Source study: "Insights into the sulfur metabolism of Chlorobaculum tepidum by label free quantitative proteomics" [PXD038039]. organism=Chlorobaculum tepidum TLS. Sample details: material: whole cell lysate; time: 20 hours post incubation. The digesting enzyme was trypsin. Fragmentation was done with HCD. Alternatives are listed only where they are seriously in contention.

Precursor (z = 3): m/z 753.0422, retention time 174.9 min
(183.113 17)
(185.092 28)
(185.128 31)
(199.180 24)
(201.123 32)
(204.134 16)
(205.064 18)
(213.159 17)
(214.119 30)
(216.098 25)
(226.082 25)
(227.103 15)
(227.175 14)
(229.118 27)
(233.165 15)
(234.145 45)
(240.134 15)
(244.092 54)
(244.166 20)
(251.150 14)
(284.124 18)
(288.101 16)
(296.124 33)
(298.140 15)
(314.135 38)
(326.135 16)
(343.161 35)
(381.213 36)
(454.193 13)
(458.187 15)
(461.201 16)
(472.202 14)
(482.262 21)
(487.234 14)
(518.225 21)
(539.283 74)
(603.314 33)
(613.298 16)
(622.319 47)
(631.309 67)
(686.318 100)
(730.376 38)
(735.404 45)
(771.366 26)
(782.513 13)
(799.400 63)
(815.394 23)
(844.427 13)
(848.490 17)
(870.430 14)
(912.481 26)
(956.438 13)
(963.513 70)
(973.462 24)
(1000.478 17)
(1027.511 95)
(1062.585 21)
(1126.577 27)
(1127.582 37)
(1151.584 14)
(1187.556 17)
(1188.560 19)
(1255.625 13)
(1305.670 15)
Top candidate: GTPSEFGLVNEVDLIM[Oxidation]GTFSK (99%)
PTMs: oxidation on M16
Mass error: +2.8 ppm
Intensity explained: 58%
Bonds covered: 12 of 20
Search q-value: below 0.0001
Protein: 8-amino-7-oxononanoate synthase (bioF-1, Q8KB43)
Protein positions: 240-260
Organism: Chlorobaculum tepidum
Precursor neutral mass: 2256.105 Da
Stretches of unproven order: G1-S4, F6-N10, S20-K21
Assigned peaks:
234.145 y2
296.124 int. PSE-H2O
314.135 int. PSE
343.161 b4
381.213 y3
454.193 b5-H2O
458.187 int. NEVD
461.201 int. PSEF
472.202 b5
482.262 y4
518.225 int. PSEFG
539.283 y5
622.319 y6-CH4SO
631.309 int. PSEFGL
686.318 y6
735.404 y7-CH4SO
771.366 b8-H2O
799.400 y7
848.490 y8-CH4SO
870.430 b9-H2O
912.481 y8
963.513 y9-CH4SO
1027.511 y9
1062.585 y10-CH4SO
1126.577 y10
1127.582 y10 M+1
1255.625 y11
1305.670 y12-CH4SO